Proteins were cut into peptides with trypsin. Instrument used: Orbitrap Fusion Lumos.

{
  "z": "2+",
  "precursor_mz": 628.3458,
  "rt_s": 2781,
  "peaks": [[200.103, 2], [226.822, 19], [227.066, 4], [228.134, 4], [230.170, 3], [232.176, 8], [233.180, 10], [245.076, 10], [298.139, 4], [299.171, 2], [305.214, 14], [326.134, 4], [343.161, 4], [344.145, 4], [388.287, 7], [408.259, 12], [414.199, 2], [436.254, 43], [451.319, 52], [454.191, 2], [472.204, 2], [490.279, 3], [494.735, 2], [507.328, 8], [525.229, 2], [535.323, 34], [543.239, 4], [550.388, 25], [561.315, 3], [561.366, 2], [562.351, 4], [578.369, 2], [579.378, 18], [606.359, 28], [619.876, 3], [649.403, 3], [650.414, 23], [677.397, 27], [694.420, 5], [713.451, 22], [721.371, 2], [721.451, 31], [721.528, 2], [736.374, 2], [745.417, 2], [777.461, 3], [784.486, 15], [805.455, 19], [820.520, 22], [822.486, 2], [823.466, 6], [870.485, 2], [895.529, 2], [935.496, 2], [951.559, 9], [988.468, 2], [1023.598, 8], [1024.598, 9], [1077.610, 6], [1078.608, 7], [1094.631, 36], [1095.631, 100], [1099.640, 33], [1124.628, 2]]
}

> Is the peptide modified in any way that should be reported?
Yes. To report: a TMTpro tag on K8.

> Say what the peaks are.
451.319 -> y1 +K(tmtpro) | 550.388 -> y2 +V | 713.451 -> y3 +Y | 784.486 -> y4 +A | 245.076 -> b2 +ED | 344.145 -> b3 +V | 472.204 -> b4 +Q | 543.239 -> b5 +A | 227.066 -> b2-H2O | 326.134 -> b3-H2O | 454.191 -> b4-H2O | 525.229 -> b5-H2O | 305.214 -> intact tag

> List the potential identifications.
1. EDVQAYVK(tmtpro), 99%

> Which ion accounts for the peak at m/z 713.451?
It is y3 at m/z 713.451: the last 3 residues (YVK), charge 1+.

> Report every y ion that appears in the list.
y1, y2, y3 and y4.

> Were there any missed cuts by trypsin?
Zero.